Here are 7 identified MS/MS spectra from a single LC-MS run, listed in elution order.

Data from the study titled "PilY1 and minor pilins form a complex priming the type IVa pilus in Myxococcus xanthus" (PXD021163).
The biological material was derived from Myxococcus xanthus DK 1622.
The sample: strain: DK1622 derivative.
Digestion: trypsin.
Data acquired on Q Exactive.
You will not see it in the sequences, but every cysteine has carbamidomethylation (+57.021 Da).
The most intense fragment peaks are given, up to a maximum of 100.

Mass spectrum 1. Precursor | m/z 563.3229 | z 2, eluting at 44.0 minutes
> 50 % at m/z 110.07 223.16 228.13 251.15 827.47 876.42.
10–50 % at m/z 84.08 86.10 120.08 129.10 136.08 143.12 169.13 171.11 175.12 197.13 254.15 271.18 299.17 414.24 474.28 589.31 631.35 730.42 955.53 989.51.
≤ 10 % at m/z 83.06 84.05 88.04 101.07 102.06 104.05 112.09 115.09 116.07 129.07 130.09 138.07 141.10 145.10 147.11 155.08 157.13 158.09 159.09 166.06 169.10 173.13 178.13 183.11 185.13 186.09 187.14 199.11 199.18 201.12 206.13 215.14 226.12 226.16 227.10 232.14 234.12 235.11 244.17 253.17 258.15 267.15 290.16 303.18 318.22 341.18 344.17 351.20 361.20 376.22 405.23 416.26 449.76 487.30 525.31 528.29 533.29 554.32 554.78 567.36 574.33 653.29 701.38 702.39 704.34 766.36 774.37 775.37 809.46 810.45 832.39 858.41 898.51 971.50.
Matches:
1. GLGAPVGSALAGR 0.99
Identified fragments: 175.12 is y1, 232.14 is y2, 303.18 is y3, 416.26 is y4, 487.30 is y5, 574.33 is y6, 631.35 is y7, 730.42 is y8, 827.47 is y9, 414.24 is y9++, 898.51 is y10, 449.76 is y10++, 955.53 is y11, 171.11 is b2, 228.13 is b3, 299.17 is b4, 158.09 is y1-NH3, 809.46 is y9-H2O, 810.45 is y9-NH3, 405.23 is y9-H2O++, 143.12 is a2, 271.18 is a4, 554.32 is p-H2O++, 101.07 is int GA-CO, 129.07 is int GA, 141.10 is int AP-CO, 157.13 is int AL-CO, 169.10 is int AP, 169.13 is int PV-CO, 185.13 is int AL, 197.13 is int PV, 226.12 is int GAP, 254.15 is int PVG, 341.18 is int PVGS, 525.31 is int PVGSAL, 86.10 is Imm-L/I, 112.09 is Imm-R-NH3
Probably mixed in: HLTADDLWR, 2+, precursor 563.79. Ions: 251.15 is b2, 361.20 is y2, 474.28 is y3, 589.31 is y4, 653.29 is b6, 704.34 is y5, 775.37 is y6, 876.42 is y7, 989.51 is y8

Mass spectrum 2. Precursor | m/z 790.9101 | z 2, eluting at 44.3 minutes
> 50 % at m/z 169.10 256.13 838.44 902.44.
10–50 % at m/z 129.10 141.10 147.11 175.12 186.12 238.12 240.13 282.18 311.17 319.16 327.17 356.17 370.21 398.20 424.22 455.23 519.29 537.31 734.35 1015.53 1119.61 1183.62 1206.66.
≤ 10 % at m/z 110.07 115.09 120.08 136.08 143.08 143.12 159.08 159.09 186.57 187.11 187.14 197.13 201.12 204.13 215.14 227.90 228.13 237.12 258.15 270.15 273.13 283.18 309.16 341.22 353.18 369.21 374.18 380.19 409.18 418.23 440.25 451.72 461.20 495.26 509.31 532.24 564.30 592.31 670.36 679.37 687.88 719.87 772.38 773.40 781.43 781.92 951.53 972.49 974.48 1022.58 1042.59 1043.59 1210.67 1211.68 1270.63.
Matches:
1. AAPASPALPAPVESM(ox)R 0.99
Identified fragments: 175.12 is y1, 409.18 is y3, 734.35 is y6, 902.44 is y8, 451.72 is y8++, 1015.53 is y9, 1183.62 is y11, 592.31 is y11++, 1270.63 is y12, 719.87 is y14++, 143.08 is b2, 240.13 is b3, 311.17 is b4, 398.20 is b5, 495.26 is b6, 679.37 is b8, 1043.59 is b12, 670.36 is y6-CH4SO, 838.44 is y8-CH4SO, 951.53 is y9-CH4SO, 1119.61 is y11-CH4SO, 687.88 is y14-CH4SO++, 380.19 is b5-H2O, 115.09 is a2, 283.18 is a4, 238.12 is int PAS-H2O, 256.13 is int PAS, 282.18 is int PAL, 327.17 is int APAS, 353.18 is int PASP, 369.21 is int SPAL, 424.22 is int PASPA, 537.31 is int PASPAL

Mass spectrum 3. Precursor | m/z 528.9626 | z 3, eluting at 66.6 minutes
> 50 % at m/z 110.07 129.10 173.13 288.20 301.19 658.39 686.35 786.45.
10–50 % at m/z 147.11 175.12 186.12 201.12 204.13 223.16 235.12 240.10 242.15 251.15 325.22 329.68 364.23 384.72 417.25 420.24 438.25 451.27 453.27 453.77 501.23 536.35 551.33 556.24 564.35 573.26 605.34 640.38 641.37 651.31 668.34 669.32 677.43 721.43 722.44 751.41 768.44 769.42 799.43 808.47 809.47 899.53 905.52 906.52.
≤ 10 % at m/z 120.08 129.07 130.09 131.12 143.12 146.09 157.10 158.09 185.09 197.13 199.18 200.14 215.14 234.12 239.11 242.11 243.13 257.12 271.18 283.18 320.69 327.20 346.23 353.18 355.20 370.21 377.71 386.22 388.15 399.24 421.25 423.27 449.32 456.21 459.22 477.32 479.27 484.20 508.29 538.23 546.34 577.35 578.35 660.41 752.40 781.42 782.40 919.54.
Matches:
1. GKTGDNLLQQLELR 0.99
Identified fragments: 175.12 is y1, 288.20 is y2, 417.25 is y3, 658.39 is y5, 786.45 is y6, 899.53 is y7, 186.12 is b2, 459.22 is b5, 573.26 is b6, 686.35 is b7, 799.43 is b8, 158.09 is y1-NH3, 271.18 is y2-NH3, 399.24 is y3-H2O, 640.38 is y5-H2O, 641.37 is y5-NH3, 320.69 is y5-H2O++, 768.44 is y6-H2O, 769.42 is y6-NH3, 384.72 is y6-H2O++, 556.24 is b6-NH3, 668.34 is b7-H2O, 669.32 is b7-NH3, 781.42 is b8-H2O, 782.40 is b8-NH3, 215.14 is int LE-CO, 242.15 is int LQ, 243.13 is int LE, 257.12 is int QQ, 370.21 is int LQQ, 388.15 is int TGDN
Probably mixed in: TVLHLIPSGILHPGK, 3+, precursor 527.99. Ions: 147.11 is y1, 201.12 is b2, 204.13 is y2, 301.19 is y3, 438.25 is y4, 451.27 is b4, 551.33 is y5, 564.35 is b5, 677.43 is b6, 721.43 is y7, 808.47 is y8, 905.52 is y9

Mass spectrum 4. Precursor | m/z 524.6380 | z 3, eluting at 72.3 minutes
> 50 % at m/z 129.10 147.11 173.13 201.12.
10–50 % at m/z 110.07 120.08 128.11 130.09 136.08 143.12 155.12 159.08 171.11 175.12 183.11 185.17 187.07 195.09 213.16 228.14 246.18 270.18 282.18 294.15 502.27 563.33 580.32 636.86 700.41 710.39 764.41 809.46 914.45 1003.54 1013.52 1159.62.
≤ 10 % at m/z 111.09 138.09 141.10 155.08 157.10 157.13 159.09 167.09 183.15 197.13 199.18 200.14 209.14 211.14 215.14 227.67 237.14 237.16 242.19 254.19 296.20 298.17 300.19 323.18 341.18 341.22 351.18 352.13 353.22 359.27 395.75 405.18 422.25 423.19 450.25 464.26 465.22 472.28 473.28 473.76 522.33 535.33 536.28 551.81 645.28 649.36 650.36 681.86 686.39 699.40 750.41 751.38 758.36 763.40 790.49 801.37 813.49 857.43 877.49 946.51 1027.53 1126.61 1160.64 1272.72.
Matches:
1. VTVLGVGHVGMYLVK 0.99
Identified fragments: 147.11 is y1, 246.18 is y2, 359.27 is y3, 522.33 is y4, 710.39 is y6, 809.46 is y7, 946.51 is y8, 473.76 is y8++, 1003.54 is y9, 502.27 is y9++, 551.81 is y10++, 1159.62 is y11, 580.32 is y11++, 1272.72 is y12, 636.86 is y12++, 686.39 is y13++, 201.12 is b2, 300.19 is b3, 129.10 is y1-H2O, 130.09 is y1-NH3, 183.11 is b2-H2O, 282.18 is b3-H2O, 173.13 is a2, 157.10 is int GV, 167.09 is int GH-CO, 185.17 is int VL-CO, 195.09 is int GH, 209.14 is int HV-CO, 213.16 is int VL, 237.14 is int HV, 270.18 is int VLG, 351.18 is int GVGH, 352.13 is int GMY, 465.22 is int GMYL, 110.07 is Imm-H, 136.08 is Imm-Y
Probably mixed in: GLINLIEM(ox)K, 2+, precursor 523.80. Ions: 171.11 is b2, 294.15 is y2, 423.19 is y3, 536.28 is y4, 649.36 is y5, 763.40 is y6

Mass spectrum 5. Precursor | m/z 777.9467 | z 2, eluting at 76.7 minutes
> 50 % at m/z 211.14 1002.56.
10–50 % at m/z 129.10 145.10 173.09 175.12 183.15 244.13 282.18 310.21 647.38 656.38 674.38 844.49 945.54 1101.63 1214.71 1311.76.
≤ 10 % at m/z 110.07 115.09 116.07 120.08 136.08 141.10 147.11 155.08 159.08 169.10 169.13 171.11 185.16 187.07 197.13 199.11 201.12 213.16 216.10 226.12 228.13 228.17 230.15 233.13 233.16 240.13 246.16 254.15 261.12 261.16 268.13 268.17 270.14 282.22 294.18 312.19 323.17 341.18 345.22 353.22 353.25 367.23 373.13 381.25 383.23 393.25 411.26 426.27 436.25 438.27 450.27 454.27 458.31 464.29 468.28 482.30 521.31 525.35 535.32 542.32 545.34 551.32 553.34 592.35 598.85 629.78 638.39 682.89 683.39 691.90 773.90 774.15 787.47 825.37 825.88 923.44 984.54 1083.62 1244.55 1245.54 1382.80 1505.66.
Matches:
1. TAAPLVGTGIESIVAR 0.99
Identified fragments: 175.12 is y1, 246.16 is y2, 345.22 is y3, 458.31 is y4, 545.34 is y5, 674.38 is y6, 787.47 is y7, 844.49 is y8, 945.54 is y9, 1002.56 is y10, 1101.63 is y11, 551.32 is y11++, 1214.71 is y12, 1311.76 is y13, 656.38 is y13++, 1382.80 is y14, 691.90 is y14++, 173.09 is b2, 244.13 is b3, 341.18 is b4, 454.27 is b5, 553.34 is b6, 984.54 is y10-H2O, 1083.62 is y11-H2O, 542.32 is y11-H2O++, 598.85 is y12-H2O++, 647.38 is y13-H2O++, 682.89 is y14-H2O++, 683.39 is y14-NH3++, 155.08 is b2-H2O, 226.12 is b3-H2O, 323.17 is b4-H2O, 436.25 is b5-H2O, 535.32 is b6-H2O, 592.35 is b7-H2O, 145.10 is a2, 426.27 is a5, 141.10 is int AP-CO, 159.08 is int GT, 169.10 is int AP, 171.11 is int GI, 183.15 is int PL-CO, 185.16 is int LV-CO, 201.12 is int SI, 211.14 is int PL, 213.16 is int LV, 216.10 is int GTG, 240.13 is int AAP, 282.18 is int APL, 310.21 is int PLV, 353.22 is int AAPL, 367.23 is int PLVG, 381.25 is int APLV, 468.28 is int PLVGT

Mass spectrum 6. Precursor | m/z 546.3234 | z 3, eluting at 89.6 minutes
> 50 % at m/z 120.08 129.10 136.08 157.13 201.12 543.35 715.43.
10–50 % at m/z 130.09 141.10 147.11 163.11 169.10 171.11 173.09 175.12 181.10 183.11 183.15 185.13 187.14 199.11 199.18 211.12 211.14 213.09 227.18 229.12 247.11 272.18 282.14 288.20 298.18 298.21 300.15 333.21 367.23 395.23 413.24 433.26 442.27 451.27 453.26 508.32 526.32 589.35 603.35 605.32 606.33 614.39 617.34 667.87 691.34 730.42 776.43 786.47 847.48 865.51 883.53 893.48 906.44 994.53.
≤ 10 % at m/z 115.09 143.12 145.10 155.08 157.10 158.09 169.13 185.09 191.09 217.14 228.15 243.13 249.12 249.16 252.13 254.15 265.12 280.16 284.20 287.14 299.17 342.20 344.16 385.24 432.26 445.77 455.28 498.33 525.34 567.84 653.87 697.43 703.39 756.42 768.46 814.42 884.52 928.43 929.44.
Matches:
1. EVALLLDPATAPLSVK 0.99
Identified fragments: 147.11 is y1, 333.21 is y3, 543.35 is y5, 272.18 is y5++, 614.39 is y6, 715.43 is y7, 786.47 is y8, 883.53 is y9, 442.27 is y9++, 229.12 is b2, 300.15 is b3, 413.24 is b4, 526.32 is b5, 129.10 is y1-H2O, 130.09 is y1-NH3, 525.34 is y5-H2O, 697.43 is y7-H2O, 768.46 is y8-H2O, 865.51 is y9-H2O, 433.26 is y9-H2O++, 282.14 is b3-H2O, 395.23 is b4-H2O, 508.32 is b5-H2O, 201.12 is a2, 385.24 is a4, 498.33 is a5, 280.16 is int PLS-H2O, 284.20 is int VAL, 298.18 is int PLS, 298.21 is int ALL, 342.20 is int LLD, 455.28 is int LLLD

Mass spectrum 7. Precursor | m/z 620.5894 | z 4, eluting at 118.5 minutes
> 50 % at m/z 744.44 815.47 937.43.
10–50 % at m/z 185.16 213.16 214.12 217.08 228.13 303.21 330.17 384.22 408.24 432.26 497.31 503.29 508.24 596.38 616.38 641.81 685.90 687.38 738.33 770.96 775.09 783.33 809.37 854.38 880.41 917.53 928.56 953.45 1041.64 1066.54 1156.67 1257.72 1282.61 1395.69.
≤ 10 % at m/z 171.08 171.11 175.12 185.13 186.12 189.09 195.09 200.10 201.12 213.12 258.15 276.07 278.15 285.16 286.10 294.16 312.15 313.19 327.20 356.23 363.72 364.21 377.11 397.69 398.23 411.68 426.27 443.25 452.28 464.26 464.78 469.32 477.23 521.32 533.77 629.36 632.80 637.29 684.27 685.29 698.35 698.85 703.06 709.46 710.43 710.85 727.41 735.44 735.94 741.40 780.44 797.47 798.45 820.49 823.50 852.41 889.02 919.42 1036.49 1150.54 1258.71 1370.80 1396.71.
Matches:
1. GVTDCLGHVAVLTDLLAQLAERK 0.99
Identified fragments: 303.21 is y2, 432.26 is y3, 503.29 is y4, 616.38 is y5, 744.44 is y6, 815.47 is y7, 408.24 is y7++, 928.56 is y8, 464.78 is y8++, 1041.64 is y9, 521.32 is y9++, 1156.67 is y10, 1257.72 is y11, 629.36 is y11++, 1370.80 is y12, 685.90 is y12++, 735.44 is y13++, 770.96 is y14++, 820.49 is y15++, 889.02 is y16++, 917.53 is y17++, 703.06 is y19+++, 741.40 is y20+++, 775.09 is y21+++, 258.15 is b3, 727.41 is y6-NH3, 363.72 is y6-H2O++, 364.21 is y6-NH3++, 797.47 is y7-H2O, 798.45 is y7-NH3, 685.29 is b7-H2O, 411.68 is b8-H2O++, 710.85 is b14-H2O++, 171.11 is int LG, 185.13 is int LA, 185.16 is int VL-CO, 189.09 is int TD-CO, 195.09 is int GH, 200.10 is int AQ, 201.12 is int VT, 213.16 is int VL, 217.08 is int TD, 276.07 is int DC, 294.16 is int GHV, 312.15 is int LTD-H2O, 313.19 is int LAQ, 330.17 is int LTD, 377.11 is int TDC, 384.22 is int AQLA, 426.27 is int LLAQ, 443.25 is int LTDL, 735.94 is y13++ iso1